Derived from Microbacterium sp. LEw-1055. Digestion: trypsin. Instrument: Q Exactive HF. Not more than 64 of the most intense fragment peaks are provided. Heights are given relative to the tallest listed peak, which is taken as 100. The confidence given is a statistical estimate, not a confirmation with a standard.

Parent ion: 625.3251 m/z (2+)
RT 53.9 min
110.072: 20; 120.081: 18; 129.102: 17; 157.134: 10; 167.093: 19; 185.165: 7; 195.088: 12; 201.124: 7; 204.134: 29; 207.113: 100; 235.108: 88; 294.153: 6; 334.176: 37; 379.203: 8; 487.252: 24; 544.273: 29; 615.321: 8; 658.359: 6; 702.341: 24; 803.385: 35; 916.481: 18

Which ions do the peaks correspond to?
204.134  y2
487.252  y5
544.273  y6
702.341  y8
803.385  y9
916.481  y10
235.108  b2
334.176  b3
129.102  y1-H2O
207.113  a2
120.081  imm(F)

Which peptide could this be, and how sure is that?
#1 SFVITSAGPGEGK 0.99